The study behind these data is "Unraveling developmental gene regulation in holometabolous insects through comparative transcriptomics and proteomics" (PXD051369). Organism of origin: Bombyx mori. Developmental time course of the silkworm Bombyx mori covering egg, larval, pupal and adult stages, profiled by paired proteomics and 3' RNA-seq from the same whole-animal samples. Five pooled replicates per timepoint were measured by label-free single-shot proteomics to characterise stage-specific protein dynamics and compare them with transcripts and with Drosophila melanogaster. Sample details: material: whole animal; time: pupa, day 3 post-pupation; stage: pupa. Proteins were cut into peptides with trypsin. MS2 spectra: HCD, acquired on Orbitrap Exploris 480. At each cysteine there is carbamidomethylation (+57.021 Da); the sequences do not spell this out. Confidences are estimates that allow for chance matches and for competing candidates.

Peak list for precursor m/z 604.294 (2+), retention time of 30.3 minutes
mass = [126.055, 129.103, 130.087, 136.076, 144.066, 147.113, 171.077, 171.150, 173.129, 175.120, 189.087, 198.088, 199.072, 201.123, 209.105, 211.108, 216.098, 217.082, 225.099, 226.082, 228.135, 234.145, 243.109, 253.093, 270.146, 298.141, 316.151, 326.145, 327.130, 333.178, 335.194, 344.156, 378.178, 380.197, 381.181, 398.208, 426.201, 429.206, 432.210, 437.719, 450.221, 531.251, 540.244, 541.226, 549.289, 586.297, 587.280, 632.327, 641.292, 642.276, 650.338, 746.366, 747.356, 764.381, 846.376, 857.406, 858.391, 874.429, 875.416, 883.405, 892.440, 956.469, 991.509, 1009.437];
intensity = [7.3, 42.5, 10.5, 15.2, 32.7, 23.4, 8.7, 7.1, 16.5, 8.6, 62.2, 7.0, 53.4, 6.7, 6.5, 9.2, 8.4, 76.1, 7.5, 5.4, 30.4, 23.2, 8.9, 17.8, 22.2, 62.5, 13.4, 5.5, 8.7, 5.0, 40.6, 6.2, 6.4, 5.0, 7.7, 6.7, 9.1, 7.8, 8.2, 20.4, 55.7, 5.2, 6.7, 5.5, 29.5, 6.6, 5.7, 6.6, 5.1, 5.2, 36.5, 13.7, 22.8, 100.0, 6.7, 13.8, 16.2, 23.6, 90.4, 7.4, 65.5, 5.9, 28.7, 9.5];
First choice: DTVQNTVDTSK, very strong, 99%
Chemical formula: C48H82N14O22 | Bonds covered: 9 of 10 | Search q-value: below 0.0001 | Order not shown by the fragments: D1-T2
Explained peaks:
| m/z | ion |
|---|---|
| 129.103 | y1-H2O |
| 130.087 | y1-NH3 |
| 147.113 | y1 |
| 173.129 | int(TV-CO) |
| 189.087 | a2 |
| 198.088 | int(NT-H2O) |
| 199.072 | b2-H2O |
| 201.123 | int(TV) |
| 216.098 | int(NT) |
| 217.082 | b2 |
| 228.135 | int(VQ) |
| 234.145 | y2 |
| 243.109 | int(QN) |
| 298.141 | b3-H2O |
| 316.151 | b3 |
| 326.145 | int(QNT-H2O) |
| 335.194 | y3 |
| 344.156 | int(QNT) |
| 426.201 | b4-H2O |
| 432.210 | y4-H2O |
| 437.719 | y8-H2O++ |
| 450.221 | y4 |
| 540.244 | b5-H2O |
| 541.226 | b5-NH3 |
| 549.289 | y5 |
| 632.327 | y6-H2O |
| 641.292 | b6-H2O |
| 642.276 | b6-NH3 |
| 650.338 | y6 |
| 746.366 | y7-H2O |
| 747.356 | y7-NH3 |
| 764.381 | y7 |
| 874.429 | y8-H2O |
| 875.416 | y8-NH3 |
| 892.440 | y8 |
| 991.509 | y9 |